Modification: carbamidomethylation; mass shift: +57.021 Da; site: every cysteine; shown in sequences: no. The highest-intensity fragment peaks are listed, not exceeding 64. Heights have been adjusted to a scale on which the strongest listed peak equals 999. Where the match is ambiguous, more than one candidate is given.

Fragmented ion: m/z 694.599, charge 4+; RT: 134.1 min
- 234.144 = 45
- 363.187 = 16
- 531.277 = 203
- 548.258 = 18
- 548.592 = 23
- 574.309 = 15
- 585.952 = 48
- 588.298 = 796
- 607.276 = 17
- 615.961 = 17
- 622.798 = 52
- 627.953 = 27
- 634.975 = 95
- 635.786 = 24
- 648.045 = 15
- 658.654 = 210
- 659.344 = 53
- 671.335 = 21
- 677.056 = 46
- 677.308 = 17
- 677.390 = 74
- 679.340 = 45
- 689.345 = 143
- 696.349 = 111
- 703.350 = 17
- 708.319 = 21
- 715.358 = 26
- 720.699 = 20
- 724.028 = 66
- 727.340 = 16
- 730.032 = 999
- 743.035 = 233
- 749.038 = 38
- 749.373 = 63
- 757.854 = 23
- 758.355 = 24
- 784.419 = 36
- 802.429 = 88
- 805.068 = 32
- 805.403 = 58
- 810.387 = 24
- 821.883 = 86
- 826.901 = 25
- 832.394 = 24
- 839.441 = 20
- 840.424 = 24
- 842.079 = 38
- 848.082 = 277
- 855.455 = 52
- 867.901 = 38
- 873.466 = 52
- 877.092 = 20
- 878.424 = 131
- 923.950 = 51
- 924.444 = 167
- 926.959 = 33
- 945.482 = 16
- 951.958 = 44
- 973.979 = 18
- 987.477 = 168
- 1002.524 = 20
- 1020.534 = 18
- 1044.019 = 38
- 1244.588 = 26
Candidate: IDFHNPDRAYDAVQLFALTGPAESK
Probability: 0.99
PTMs: none
Elemental formula: C125H187N33O39
Explained intensity: 75%
Taxon: Mus musculus
Residues whose order the peaks leave open: I1-A12, P21-A22
Identified fragments:
  730.032 b19³⁺
  588.298 y6
  848.082 b23³⁺
  658.654 b17³⁺
  531.277 y5
  987.477 b17²⁺
  689.345 y7
  878.424 b15²⁺
  696.349 b18³⁺
  634.975 b16³⁺
  802.429 y8
  821.883 b14²⁺
  749.373 b20³⁺ iso1
  805.403 b22³⁺ iso1
  873.466 y9
  585.952 b15³⁺
  234.144 y2
  951.958 b16²⁺
  749.038 b20³⁺
  1044.019 b18²⁺
  784.419 y8-H2O
  805.068 b22³⁺
  758.355 b13²⁺ iso1
  548.592 b14³⁺ iso1
  757.854 b13²⁺
  708.319 b12²⁺
  671.335 y7-H2O
  877.092 b24³⁺
  1002.524 y10-H2O
  1020.534 y10
  548.258 b14³⁺
  363.187 y3

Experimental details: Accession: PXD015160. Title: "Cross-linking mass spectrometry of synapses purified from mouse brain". The specimen is from Mus musculus. Digested with trypsin. For these measurements the instrument was LTQ Orbitrap and fragmentation was done by CID.